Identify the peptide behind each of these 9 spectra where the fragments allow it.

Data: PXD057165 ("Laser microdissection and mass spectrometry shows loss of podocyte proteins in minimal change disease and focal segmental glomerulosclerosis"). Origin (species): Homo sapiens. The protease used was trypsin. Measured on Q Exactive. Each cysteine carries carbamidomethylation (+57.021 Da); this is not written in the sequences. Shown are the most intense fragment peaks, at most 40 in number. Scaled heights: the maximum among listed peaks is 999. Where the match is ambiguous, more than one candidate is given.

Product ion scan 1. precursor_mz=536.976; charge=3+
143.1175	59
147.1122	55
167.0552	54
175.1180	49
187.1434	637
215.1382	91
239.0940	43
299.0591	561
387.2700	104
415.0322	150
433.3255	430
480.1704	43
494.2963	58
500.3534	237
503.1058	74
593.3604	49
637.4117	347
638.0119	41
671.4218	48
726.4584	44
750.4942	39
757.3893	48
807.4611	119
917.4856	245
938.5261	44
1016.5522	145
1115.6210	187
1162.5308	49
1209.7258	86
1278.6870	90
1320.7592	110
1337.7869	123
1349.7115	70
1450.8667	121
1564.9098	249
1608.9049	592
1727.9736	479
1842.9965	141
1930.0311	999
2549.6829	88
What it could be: {"RK[+14.0157]TVTAMDVVYALK": "30%"}
Fragment matches:
143.1175	59	unknown
147.1122	55	y1
167.0552	54	unknown
175.1180	49	unknown
187.1434	637	unknown
215.1382	91	unknown
239.0940	43	unknown
299.0591	561	unknown
387.2700	104	unknown
415.0322	150	unknown
433.3255	430	unknown
480.1704	43	unknown
494.2963	58	y4
500.3534	237	unknown
503.1058	74	unknown
593.3604	49	y5
637.4117	347	unknown
638.0119	41	unknown
671.4218	48	b6
726.4584	44	unknown
750.4942	39	unknown
757.3893	48	unknown
807.4611	119	y7
917.4856	245	b8
938.5261	44	unknown
1016.5522	145	b9
1115.6210	187	b10
1162.5308	49	unknown
1209.7258	86	unknown
1278.6870	90	b11
1320.7592	110	unknown
1337.7869	123	unknown
1349.7115	70	b12
1450.8667	121	unknown
1564.9098	249	unknown
1608.9049	592	prec
1727.9736	479	unknown
1842.9965	141	unknown
1930.0311	999	unknown
2549.6829	88	unknown

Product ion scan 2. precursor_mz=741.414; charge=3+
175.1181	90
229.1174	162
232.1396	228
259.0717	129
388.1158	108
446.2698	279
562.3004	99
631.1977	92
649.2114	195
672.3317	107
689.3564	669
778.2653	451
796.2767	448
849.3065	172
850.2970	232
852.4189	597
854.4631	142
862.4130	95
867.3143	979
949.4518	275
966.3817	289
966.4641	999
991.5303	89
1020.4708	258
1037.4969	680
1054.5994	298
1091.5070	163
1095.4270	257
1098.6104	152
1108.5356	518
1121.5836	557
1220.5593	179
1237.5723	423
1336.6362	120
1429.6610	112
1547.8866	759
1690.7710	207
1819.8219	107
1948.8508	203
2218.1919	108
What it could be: unidentified

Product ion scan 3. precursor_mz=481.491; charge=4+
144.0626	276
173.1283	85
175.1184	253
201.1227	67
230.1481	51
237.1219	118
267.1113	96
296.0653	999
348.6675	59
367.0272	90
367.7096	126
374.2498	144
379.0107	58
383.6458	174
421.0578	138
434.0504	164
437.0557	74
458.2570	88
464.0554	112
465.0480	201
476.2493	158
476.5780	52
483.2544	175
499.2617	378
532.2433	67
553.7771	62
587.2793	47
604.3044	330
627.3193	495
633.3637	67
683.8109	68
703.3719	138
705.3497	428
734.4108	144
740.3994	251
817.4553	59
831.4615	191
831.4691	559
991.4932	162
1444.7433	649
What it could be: {"TKEVVCTNCPTGTTGK[+14.0157]R": "85%"}
Fragment matches:
144.0626	276	unknown
173.1283	85	unknown
175.1184	253	y1
201.1227	67	unknown
230.1481	51	b2
237.1219	118	unknown
267.1113	96	unknown
296.0653	999	unknown
348.6675	59	unknown
367.0272	90	unknown
367.7096	126	y7²⁺
374.2498	144	y3
379.0107	58	unknown
383.6458	174	unknown
421.0578	138	unknown
434.0504	164	unknown
437.0557	74	unknown
458.2570	88	b4
464.0554	112	unknown
465.0480	201	unknown
476.2493	158	unknown
476.5780	52	unknown
483.2544	175	unknown
499.2617	378	unknown
532.2433	67	unknown
553.7771	62	unknown
587.2793	47	unknown
604.3044	330	unknown
627.3193	495	unknown
633.3637	67	y6
683.8109	68	y12²⁺
703.3719	138	unknown
705.3497	428	unknown
734.4108	144	y7
740.3994	251	unknown
817.4553	59	unknown
831.4615	191	unknown
831.4691	559	y8
991.4932	162	y9
1444.7433	649	unknown

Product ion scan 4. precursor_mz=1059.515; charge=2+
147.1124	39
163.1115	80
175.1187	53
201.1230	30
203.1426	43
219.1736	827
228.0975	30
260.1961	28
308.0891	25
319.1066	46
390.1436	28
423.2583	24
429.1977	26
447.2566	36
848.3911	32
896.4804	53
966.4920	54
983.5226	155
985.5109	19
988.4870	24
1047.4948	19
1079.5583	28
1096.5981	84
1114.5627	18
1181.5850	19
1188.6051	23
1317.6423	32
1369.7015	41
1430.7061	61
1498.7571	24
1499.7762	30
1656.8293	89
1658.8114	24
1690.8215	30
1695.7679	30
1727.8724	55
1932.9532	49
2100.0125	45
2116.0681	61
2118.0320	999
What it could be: {"ADLEMQIESLTEELAYLK plus a sodium ion in place of a proton (+21.982 Da), site not determined": "40%"}
Fragment matches:
147.1124	39	y1
163.1115	80	unknown
175.1187	53	unknown
201.1230	30	unknown
203.1426	43	unknown
219.1736	827	unknown
228.0975	30	unknown
260.1961	28	y2
308.0891	25	unknown
319.1066	46	unknown
390.1436	28	unknown
423.2583	24	y3
429.1977	26	b4
447.2566	36	unknown
848.3911	32	unknown
896.4804	53	unknown
966.4920	54	y16²⁺
983.5226	155	unknown
985.5109	19	unknown
988.4870	24	y8
1047.4948	19	unknown
1079.5583	28	unknown
1096.5981	84	unknown
1114.5627	18	unknown
1181.5850	19	unknown
1188.6051	23	y10
1317.6423	32	y11
1369.7015	41	unknown
1430.7061	61	unknown
1498.7571	24	unknown
1499.7762	30	unknown
1656.8293	89	unknown
1658.8114	24	unknown
1690.8215	30	unknown
1695.7679	30	b15
1727.8724	55	unknown
1932.9532	49	unknown
2100.0125	45	unknown
2116.0681	61	unknown
2118.0320	999	prec

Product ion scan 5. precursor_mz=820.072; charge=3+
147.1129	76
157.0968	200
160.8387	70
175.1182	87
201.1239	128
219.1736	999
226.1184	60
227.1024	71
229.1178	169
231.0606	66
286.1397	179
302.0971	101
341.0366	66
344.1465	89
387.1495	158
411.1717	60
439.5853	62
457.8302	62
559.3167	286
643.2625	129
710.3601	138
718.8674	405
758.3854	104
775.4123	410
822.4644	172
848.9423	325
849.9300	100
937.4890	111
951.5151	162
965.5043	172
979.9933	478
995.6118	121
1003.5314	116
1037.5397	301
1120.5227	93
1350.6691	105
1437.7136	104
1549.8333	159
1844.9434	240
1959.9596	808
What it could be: unassigned

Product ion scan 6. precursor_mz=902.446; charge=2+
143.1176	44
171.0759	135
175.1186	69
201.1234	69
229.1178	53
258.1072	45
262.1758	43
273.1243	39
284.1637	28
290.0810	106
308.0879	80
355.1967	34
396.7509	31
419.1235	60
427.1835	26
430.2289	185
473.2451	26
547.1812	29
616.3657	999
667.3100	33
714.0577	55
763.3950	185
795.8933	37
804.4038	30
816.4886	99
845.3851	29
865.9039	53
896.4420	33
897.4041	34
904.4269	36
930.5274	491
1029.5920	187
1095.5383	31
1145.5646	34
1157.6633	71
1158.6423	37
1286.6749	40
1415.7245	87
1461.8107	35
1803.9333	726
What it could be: {"ECELSPGVN[+0.9840]RDLTRR with an M+1 precursor": "45%"}
Fragment matches:
143.1176	44	unknown
171.0759	135	unknown
175.1186	69	y1
201.1234	69	unknown
229.1178	53	unknown
258.1072	45	unknown
262.1758	43	unknown
273.1243	39	unknown
284.1637	28	unknown
290.0810	106	b2
308.0879	80	unknown
355.1967	34	unknown
396.7509	31	unknown
419.1235	60	b3
427.1835	26	unknown
430.2289	185	unknown
473.2451	26	unknown
547.1812	29	unknown
616.3657	999	unknown
667.3100	33	unknown
714.0577	55	unknown
763.3950	185	unknown
795.8933	37	unknown
804.4038	30	unknown
816.4886	99	y6
845.3851	29	unknown
865.9039	53	unknown
896.4420	33	unknown
897.4041	34	unknown
904.4269	36	unknown
930.5274	491	unknown
1029.5920	187	unknown
1095.5383	31	unknown
1145.5646	34	unknown
1157.6633	71	unknown
1158.6423	37	unknown
1286.6749	40	unknown
1415.7245	87	unknown
1461.8107	35	unknown
1803.9333	726	unknown

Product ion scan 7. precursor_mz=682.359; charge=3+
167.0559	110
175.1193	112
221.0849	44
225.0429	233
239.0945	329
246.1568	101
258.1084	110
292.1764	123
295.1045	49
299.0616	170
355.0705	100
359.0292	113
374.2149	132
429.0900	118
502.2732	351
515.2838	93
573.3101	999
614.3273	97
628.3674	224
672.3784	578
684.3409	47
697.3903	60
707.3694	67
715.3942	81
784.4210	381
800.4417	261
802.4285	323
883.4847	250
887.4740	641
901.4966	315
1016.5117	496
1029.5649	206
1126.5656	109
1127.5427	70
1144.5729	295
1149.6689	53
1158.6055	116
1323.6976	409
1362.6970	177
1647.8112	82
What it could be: none found

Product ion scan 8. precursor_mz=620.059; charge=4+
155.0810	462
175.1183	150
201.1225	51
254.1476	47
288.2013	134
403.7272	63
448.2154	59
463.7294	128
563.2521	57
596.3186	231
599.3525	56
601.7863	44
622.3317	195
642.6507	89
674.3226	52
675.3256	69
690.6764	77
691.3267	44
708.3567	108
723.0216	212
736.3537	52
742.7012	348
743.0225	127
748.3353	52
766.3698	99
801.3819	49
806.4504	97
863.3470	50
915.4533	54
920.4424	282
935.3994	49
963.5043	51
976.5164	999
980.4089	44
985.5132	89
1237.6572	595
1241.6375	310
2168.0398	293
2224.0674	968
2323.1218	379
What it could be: {"GPVGPSGPP[+15.9949]GKDGTSGHP[+15.9949]GPIGPP[+15.9949]GPR": "30%"}
Fragment matches:
155.0810	462	b2
175.1183	150	y1
201.1225	51	unknown
254.1476	47	b3
288.2013	134	unknown
403.7272	63	y8²⁺
448.2154	59	unknown
463.7294	128	unknown
563.2521	57	unknown
596.3186	231	y6
599.3525	56	unknown
601.7863	44	b14-H2O²⁺
622.3317	195	unknown
642.6507	89	y20³⁺
674.3226	52	unknown
675.3256	69	unknown
690.6764	77	y22³⁺
691.3267	44	unknown
708.3567	108	y15²⁺
723.0216	212	y23³⁺
736.3537	52	unknown
742.7012	348	unknown
743.0225	127	unknown
748.3353	52	unknown
766.3698	99	unknown
801.3819	49	b10-H2O
806.4504	97	y8
863.3470	50	unknown
915.4533	54	unknown
920.4424	282	unknown
935.3994	49	unknown
963.5043	51	unknown
976.5164	999	y10
980.4089	44	unknown
985.5132	89	unknown
1237.6572	595	unknown
1241.6375	310	unknown
2168.0398	293	unknown
2224.0674	968	y24
2323.1218	379	y25

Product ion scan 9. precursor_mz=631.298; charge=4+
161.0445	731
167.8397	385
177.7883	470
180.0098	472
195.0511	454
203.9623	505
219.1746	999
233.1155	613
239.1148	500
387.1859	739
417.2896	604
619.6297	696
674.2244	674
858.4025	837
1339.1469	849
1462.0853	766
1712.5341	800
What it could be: none found